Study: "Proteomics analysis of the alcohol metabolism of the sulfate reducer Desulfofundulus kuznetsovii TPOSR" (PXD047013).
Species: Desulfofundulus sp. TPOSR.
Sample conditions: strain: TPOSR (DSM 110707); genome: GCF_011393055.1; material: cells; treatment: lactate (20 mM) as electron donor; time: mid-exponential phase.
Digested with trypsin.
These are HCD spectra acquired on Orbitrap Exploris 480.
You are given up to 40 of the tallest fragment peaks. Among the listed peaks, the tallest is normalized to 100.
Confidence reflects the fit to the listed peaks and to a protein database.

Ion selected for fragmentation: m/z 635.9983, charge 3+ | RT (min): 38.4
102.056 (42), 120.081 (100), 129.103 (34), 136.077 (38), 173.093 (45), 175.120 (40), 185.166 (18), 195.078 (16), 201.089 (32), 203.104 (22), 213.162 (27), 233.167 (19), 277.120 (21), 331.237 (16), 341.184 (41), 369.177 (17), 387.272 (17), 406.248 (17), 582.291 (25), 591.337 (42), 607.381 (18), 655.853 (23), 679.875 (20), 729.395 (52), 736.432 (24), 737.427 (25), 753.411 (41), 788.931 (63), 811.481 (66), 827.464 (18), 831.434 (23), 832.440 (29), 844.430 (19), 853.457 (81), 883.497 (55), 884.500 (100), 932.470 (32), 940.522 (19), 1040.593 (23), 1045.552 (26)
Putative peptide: AEEAFIRDFPEVDVLR
ID confidence: 0.90
Other contenders: n/a
Elemental formula: C86H132N22O27
Share of listed intensity explained: 36%
Bonds covered: 7 of 15
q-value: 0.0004
Observed mass: 1904.973 Da
Residues whose order the peaks leave open: A1-E2, I6-F9, P10-D13, V14-L15
Fragment ions:
* 175.120 = y1
* 387.272 = y3
* 827.464 = y7
* 679.875 = y11(2+)
* 753.411 = y12(2+)
* 788.931 = y13(2+)
* 853.457 = y14(2+)
* 201.089 = b2
* 173.093 = a2
* 102.056 = imm(E)
* 120.081 = imm(F)